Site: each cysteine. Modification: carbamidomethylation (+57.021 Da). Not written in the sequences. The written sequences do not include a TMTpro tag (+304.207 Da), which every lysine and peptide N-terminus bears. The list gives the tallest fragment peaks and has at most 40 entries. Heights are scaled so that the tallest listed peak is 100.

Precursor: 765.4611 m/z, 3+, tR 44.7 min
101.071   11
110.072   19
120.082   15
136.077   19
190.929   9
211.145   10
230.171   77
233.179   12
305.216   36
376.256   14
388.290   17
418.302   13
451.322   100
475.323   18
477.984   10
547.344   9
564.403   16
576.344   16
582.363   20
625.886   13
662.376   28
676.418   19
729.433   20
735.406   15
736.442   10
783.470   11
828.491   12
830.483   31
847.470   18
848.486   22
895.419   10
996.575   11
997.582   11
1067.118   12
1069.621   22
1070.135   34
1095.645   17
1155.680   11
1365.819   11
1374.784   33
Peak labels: y1+ +K 451.322 | y2+ +M 582.363 | y3+ +F 729.433 | y4+ +T 830.483 | b1+ +L 418.302 | b2+ +E 547.344 | b3+ +D 662.376 | b5++ +GK 576.344 | b6++ +V 625.886 | b7++ +T 676.418 | b9++ +IT 783.470 | b10-NH3++ 848.486 | F immonium 120.082 | whole tag 305.216
Ranked matches: {"LEDGKVTITFMK": "very high, 99%"}
Elemental formula: C86[13C]21H179N17[15N]6O28S
Theoretical neutral mass: 2293.3537 Da
Mass error: +3.4 ppm
Explained intensity: 43%
Cleavages seen: 10 of 11
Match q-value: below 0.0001
Measured neutral mass: 2293.361 Da
Order not shown by the fragments: G4-K5

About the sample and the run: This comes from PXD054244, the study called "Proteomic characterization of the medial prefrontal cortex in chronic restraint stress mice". The sample derives from Mus musculus. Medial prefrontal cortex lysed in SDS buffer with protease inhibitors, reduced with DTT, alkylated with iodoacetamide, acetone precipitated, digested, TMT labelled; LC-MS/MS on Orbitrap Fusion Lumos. Experimental condition: material: medial prefrontal cortex. Digested with trypsin. Analysis was carried out on Orbitrap Fusion Lumos.